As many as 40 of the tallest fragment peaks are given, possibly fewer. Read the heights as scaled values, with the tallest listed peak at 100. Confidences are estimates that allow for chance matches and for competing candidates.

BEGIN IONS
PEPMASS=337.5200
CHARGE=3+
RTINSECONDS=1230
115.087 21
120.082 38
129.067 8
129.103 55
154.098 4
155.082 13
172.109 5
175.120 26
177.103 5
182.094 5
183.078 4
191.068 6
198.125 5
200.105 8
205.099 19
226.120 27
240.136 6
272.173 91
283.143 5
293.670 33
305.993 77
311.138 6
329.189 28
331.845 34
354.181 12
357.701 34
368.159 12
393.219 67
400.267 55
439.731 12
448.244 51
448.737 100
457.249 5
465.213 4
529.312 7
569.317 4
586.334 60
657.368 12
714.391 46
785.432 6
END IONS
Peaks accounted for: 175.120 y1, 272.173 y2, 400.267 y3, 529.312 y4, 586.334 y5, 293.670 y5(2+), 657.368 y6, 329.189 y6(2+), 714.391 y7, 357.701 y7(2+), 785.432 y8, 393.219 y8(2+), 457.249 y9(2+), 226.120 b2, 354.181 b4, 448.244 y9-H2O(2+), 448.737 y9-NH3(2+), 465.213 b6-NH3, 198.125 a2, 331.845 precursor-NH3(3+), 129.067 int AG, 172.109 int QA-CO, 200.105 int QA
Best match: PQAGAGEKPR
P(correct): 99%
Elemental formula: C42H71N15O14
Precursor error: +7.6 ppm
Share of listed intensity explained: 71%
Bonds covered: 9 of 9
Protein match: Glutamyl aminopeptidase (ENPEP, Q07075)
Measured neutral mass: 1009.538 Da
Residues whose order the peaks leave open: none

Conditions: Sample origin: Homo sapiens. Fragment ions were generated by HCD.